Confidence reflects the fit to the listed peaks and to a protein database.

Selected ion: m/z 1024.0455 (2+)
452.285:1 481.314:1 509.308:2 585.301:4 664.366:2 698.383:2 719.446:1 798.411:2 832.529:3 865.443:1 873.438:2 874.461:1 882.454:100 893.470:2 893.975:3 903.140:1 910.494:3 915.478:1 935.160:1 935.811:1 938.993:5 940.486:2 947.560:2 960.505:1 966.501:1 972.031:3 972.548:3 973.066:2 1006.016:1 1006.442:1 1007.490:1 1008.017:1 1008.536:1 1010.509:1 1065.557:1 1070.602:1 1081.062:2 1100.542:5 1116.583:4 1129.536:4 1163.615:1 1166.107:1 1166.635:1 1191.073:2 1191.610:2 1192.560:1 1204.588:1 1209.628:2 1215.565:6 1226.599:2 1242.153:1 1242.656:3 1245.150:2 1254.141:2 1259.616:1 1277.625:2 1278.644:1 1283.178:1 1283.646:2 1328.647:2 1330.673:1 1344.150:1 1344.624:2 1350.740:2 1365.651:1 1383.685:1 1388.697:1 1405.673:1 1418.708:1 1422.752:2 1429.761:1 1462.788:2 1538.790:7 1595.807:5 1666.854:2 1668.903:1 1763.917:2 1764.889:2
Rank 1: LGIPAGPLLN[Deamidated]SEWIGFYAK
Confidence: almost certain, 99%
Also possible: none close
Modified residues: deamidation on N10 | Monoisotopic mass: 2046.0826 Da | Bonds covered: 10 of 18 | Measured neutral mass: 2046.076 Da
Fragment assignments:
ion	m/z
y5+	585.301
y6+	698.383
y9+	1100.542
y10+	1215.565
y11+	1328.647
y13+	1538.790
y14+	1595.807
y14++	798.411
y16+	1763.917
y16++	882.454
y17++	938.993
b5+	452.285
b6+	509.308
b8+	719.446
b9+	832.529
b10+	947.560
b12+	1163.615
b14+	1462.788
y16-H2O++	873.438
a6+	481.314

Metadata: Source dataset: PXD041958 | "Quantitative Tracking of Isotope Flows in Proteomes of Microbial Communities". Experimental condition: organism: acid mine drainage microbial community; material: biofilm; time: time point 0; setting: laboratory bioreactor, 40 °C, aerobic. Digestion of the proteins employed trypsin. MS/MS on LTQ Orbitrap Velos, fragmentation by CID.